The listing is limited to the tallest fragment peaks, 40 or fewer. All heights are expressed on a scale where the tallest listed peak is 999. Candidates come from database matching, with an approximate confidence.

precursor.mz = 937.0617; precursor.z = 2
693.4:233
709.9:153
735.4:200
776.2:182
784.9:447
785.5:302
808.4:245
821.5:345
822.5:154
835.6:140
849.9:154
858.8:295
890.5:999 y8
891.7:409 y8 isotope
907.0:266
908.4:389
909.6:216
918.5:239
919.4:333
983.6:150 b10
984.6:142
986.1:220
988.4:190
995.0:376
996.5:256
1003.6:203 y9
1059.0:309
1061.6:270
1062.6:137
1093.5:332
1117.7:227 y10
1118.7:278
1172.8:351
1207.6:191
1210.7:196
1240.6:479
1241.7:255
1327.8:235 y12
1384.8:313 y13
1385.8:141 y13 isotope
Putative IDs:
* K(+4.03)EGGLGPLNIPLLADVTR(+6.02) (prob. 75%)
* something unlisted (prob. 25%)
Precursor neutral mass: 1872.109 Da

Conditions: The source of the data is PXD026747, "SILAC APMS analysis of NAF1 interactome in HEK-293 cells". Source organism: Homo sapiens. Sample details: strain: Flp-In T-REx 293; material: cells; time: 3 h induction. The protease here was trypsin. The mass spectrometer used for acquisition was LTQ Orbitrap Elite. Fragment tolerance: 0.5 m/z.